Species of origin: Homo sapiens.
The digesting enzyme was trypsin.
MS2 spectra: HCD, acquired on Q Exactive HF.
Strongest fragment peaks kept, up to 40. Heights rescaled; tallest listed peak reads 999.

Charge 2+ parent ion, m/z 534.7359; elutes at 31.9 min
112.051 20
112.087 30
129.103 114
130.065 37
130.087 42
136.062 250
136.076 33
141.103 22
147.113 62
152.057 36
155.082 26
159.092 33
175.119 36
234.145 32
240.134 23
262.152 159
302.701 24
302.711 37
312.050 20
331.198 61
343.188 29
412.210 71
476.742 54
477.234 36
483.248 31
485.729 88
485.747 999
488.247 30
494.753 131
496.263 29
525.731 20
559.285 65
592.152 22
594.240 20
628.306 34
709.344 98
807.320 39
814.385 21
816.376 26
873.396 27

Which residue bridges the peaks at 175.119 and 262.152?
The distance between the peaks is 87.033, which fits the residue mass of serine (S), 87.032.

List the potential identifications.
RWS(ph)APESR - 99%

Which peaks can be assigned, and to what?
485.75  precursor-H3PO4++
262.15  y2+
709.34  b6-H3PO4+
412.21  b3-H3PO4+
559.29  y5+
807.32  b6+
175.12  y1+
628.31  y6-H3PO4+
159.09  W immonium
483.25  b4-H3PO4+
488.25  y4+
112.09  R-NH3 immonium
343.19  b2+
814.39  y7-H3PO4+
525.73  precursor-H2O++

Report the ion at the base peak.
m/z 485.747 is due to precursor-H3PO4++, that is, the whole peptide after loss of phosphoric acid.

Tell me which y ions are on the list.
y1, y2, y4 and y5.

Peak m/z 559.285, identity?
m/z 559.285 is labelled y5+, which refers to the last 5 residues (APESR), charge 1+.

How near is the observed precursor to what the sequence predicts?
Compared with the calculated m/z (534.7348), the error amounts to +2.1 ppm.